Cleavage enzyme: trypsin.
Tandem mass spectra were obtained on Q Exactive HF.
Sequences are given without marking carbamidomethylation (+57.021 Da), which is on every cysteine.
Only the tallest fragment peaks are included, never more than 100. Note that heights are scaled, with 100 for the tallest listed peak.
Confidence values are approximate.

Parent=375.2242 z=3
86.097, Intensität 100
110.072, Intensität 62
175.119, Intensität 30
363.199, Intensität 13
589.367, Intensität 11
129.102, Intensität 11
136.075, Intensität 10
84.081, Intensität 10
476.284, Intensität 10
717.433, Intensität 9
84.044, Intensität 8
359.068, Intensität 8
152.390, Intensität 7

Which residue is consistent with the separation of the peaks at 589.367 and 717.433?
The distance between the peaks is 128.066, which fits the residue mass of glutamine (Q), 128.059.

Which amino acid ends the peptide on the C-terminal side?
Arginine [R].

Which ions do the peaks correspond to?
y1+ +R (175.119), y3+ +ST (363.199), y4+ +L (476.284), y5+ +L (589.367), y6+ +Q (717.433), imm Q-NH3 (84.044), imm L/I (86.097), imm H (110.072)

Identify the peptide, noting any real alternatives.
LGVHQLLSTR (prob. 0.99)